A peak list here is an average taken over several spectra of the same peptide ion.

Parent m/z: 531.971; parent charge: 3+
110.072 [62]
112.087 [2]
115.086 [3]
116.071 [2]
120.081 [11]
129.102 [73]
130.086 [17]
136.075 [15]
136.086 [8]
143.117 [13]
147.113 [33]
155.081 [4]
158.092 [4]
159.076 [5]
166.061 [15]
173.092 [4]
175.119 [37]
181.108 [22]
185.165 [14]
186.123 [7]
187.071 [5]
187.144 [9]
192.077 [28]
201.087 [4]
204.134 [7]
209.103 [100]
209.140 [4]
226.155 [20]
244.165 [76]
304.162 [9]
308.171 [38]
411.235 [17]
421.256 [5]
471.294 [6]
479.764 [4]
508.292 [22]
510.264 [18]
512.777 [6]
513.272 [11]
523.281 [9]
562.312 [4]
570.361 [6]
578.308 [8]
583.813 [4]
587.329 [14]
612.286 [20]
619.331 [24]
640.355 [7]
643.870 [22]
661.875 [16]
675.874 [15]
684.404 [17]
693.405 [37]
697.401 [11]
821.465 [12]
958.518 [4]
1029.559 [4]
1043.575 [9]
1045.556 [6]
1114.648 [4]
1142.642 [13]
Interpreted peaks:
  147.113 y1 +K
  244.165 y2 +P
  471.294 y5 +GGL
  570.361 y6 +V
  684.404 y7 +N
  821.465 y8 +H
  411.235 y8^2+
  958.518 y9 +H
  479.764 y9^2+
  1045.556 y10 +S
  523.281 y10^2+
  587.329 y11^2+ +K
  643.870 y12^2+ +I
  693.405 y13^2+ +V
  508.292 y14^3+ +H
  209.103 b2 +AH
  308.171 b3 +V
  421.256 b4 +I
  512.777 b9^2+
  562.312 b10^2+ +V
  619.331 b12^2+ +GG
  675.874 b13^2+ +L
  129.102 y1-18
  130.086 y1-17
  226.155 y2-18
  181.108 a2
  110.072 Imm-H
Ranking:
#1 AHVIKSHHNVGGLPK, probability 0.99
Formula: C71H116N24O18 | Cleavages seen: 13 of 14 | From protein: GMP synthase [glutamine-hydrolyzing] (guaA, P04079) | Protein's organism: Escherichia coli

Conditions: The origin of the sample is Escherichia coli. MS/MS fragmentation: HCD.